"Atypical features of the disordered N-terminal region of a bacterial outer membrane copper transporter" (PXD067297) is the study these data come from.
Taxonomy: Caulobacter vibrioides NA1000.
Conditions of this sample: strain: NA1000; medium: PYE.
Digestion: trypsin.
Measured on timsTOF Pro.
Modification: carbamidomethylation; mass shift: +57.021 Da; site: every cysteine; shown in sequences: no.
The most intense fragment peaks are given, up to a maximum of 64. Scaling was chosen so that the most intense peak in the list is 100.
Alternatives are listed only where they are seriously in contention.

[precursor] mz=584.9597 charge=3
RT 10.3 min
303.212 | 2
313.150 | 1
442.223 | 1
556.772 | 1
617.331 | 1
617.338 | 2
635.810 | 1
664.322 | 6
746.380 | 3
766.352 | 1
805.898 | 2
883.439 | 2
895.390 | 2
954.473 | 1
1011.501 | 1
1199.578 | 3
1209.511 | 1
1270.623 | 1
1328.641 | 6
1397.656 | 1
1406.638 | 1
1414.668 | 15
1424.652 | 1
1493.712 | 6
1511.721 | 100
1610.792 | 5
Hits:
1. AAVPSGASTGAHEANEKR | firm, 99%
Formula: C71H117N25O27
Matched intensity: 91%
Cleavages seen: 13 of 17
Order not shown by the fragments: A14-E16, K17-R18
Peak labels:
ion	m/z
y(2)	303.212
y(5)	617.338
y(6)	746.380
y(7)	883.439
y(7)++	442.223
y(8)	954.473
y(9)	1011.501
y(10)++	556.772
y(11)	1199.578
y(12)	1270.623
y(12)++	635.810
y(13)++	664.322
y(14)	1414.668
y(15)	1511.721
y(16)	1610.792
y(16)++	805.898
y(15)-H2O	1493.712
PSGA internal	313.150